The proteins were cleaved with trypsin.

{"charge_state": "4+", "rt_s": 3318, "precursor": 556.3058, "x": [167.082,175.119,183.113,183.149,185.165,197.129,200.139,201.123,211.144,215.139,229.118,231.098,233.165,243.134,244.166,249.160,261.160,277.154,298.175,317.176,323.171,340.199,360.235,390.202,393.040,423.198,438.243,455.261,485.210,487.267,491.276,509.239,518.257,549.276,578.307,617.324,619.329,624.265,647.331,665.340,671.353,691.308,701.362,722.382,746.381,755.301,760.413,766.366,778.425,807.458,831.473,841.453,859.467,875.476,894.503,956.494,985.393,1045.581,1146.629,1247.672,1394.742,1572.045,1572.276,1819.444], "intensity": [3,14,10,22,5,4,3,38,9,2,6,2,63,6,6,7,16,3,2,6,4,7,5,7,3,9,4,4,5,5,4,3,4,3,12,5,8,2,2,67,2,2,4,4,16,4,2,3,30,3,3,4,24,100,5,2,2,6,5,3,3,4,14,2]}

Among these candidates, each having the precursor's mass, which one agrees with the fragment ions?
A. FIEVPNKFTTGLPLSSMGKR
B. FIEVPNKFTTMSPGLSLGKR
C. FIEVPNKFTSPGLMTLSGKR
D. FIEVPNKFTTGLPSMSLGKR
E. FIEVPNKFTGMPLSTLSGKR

Answer A: FIEVPNKFTTGLPLSSMGKR.

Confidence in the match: 0.99
Identified fragments: y8 at 875.476; y6 at 665.340; a2 at 233.165; internal-LS at 201.123; y7 at 778.425; internal-LP-CO at 183.149; b2 at 261.160; y1 at 175.119; y5 at 578.307; internal-LS-H2O at 183.113; internal-LP at 211.144; b3 at 390.202; internal-PNK at 340.199; internal-IE at 243.134; internal-EV at 229.118; y10 at 1045.581; y11 at 1146.629; y3 at 360.235; internal-PNKF at 487.267; y4 at 491.276; y8(2+) at 438.243; internal-VP at 197.129; y12 at 1247.672; y13 at 1394.742; y6-H2O at 647.331; y7-H2O at 760.413; internal-IE-CO at 215.139; internal-PLS at 298.175